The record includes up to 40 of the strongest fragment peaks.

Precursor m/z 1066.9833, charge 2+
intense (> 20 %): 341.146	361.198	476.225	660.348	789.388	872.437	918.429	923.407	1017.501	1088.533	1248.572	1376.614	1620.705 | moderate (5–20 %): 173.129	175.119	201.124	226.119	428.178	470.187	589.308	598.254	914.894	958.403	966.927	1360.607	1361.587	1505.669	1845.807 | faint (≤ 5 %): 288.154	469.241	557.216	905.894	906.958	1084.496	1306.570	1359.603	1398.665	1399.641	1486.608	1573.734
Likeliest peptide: SLSPQDEQC(+57.02)AVEEALDWR (0.99)
Modifications: carbamidomethylation on C9 | Molecular formula: C89H137N25O34S | Theoretical neutral mass: 2131.9480 Da | Error: +1.9 ppm | Matched intensity: 86% | Cleavages seen: 15 of 17 | From protein: E3 ubiquitin-protein ligase RNF213 (RNF213, Q63HN8) | Observed mass: 2131.952 Da | Order not fixed by the main ion series: S1-L2, P4-Q5
Explained peaks:
a2+	173.129
y1+	175.119
b2+	201.124
int(PQ)	226.119
b3+	288.154
int(PQD)	341.146
y2+	361.198
int(SPQD)	428.178
int(PQDE)	470.187
y3+	476.225
y4+	589.308
y5+	660.348
y6+	789.388
y15-NH3++	914.894
y7+	918.429
y15++	923.407
y16-NH3++	958.403
y16++	966.927
y8+	1017.501
y9+	1088.533
y10+	1248.572
y11-NH3+	1359.603
y11+	1376.614
y12+	1505.669
y13+	1620.705
y15+	1845.807

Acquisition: The sample comes from Homo sapiens. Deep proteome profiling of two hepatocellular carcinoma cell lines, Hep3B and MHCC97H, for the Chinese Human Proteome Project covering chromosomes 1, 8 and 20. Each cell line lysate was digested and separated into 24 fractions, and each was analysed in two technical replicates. Sample details: run type: fraction series; strain: Hep3B; material: cells; health: hepatocellular carcinoma; method: Q Exactive, data-dependent LC-MS/MS; fraction: fraction 22. Acquired with HCD fragmentation.